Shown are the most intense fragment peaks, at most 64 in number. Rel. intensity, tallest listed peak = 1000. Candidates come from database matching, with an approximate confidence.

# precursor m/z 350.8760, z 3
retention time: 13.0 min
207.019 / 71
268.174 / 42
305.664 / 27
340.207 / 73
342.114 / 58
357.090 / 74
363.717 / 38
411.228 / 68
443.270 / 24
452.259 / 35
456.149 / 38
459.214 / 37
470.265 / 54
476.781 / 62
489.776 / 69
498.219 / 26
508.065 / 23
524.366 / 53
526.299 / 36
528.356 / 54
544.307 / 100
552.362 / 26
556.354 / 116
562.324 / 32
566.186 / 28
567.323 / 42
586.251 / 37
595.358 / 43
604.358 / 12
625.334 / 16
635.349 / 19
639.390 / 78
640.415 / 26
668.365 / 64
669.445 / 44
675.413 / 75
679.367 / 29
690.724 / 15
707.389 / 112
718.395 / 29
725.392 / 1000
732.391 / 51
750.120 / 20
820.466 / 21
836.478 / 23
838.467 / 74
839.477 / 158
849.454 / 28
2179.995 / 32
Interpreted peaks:
411.228 → y3
443.270 → internal GTRK
567.323 → y4
640.415 → b6
668.365 → y5
707.389 → y6-H2O
725.392 → y6
820.466 → y7-H2O
838.467 → y7
Proposed peptide: VILGTRKTY (0.99)
PTMs: none; Chemical formula: C48H83N13O13; Backbone bonds with an ion: 5 of 8; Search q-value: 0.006; Species: Homo sapiens; Measured neutral mass: 1049.606 Da

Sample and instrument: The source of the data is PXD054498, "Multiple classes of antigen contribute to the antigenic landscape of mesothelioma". This sample is of Homo sapiens origin. Conditions of this sample: material: pleural effusion cells; clinical group: epithelioid malignant pleural mesothelioma; extract: HLA class I peptides (W6/32 immunoprecipitation). Enzyme: none (no digestion step). Note that the instrument was Bruker Daltonics timsTOF series.